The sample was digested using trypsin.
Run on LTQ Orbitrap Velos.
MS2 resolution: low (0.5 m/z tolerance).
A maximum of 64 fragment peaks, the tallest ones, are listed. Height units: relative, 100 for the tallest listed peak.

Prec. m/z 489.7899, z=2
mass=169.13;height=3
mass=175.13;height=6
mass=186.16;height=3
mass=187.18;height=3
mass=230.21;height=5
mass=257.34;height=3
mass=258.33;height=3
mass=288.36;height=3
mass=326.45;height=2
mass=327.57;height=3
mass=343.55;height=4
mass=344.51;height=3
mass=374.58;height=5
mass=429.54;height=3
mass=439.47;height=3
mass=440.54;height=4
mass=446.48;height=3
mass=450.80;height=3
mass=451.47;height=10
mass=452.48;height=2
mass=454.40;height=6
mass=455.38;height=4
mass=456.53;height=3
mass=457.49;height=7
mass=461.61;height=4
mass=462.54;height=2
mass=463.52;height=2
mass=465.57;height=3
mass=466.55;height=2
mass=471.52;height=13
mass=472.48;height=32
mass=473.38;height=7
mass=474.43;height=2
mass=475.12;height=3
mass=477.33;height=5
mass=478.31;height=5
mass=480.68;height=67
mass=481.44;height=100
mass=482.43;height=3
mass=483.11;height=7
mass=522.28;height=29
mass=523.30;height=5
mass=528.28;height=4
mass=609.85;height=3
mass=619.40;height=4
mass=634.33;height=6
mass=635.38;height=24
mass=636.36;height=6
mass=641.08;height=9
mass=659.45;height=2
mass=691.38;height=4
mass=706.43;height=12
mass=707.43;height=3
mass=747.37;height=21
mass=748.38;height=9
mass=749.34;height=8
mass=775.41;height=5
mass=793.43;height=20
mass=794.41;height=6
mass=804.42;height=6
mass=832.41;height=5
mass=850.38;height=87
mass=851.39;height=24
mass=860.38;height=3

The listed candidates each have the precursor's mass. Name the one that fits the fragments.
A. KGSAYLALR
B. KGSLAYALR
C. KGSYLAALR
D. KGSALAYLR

Answer D: KGSALAYLR.

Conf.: confident, 99%
Peak annotations: 850.38: y8, 480.68: precursor-H2O++, 522.28: y4, 851.39: y8 13C, 635.38: y5, 793.43: y7, 706.43: y6, 175.13: y1, 794.41: y7 13C, 636.36: y5 13C, 804.42: b8, 523.30: y4 13C, 775.41: y7-H2O, 691.38: b7, 528.28: b6, 186.16: b2, 169.13: b2-NH3, 707.43: y6 13C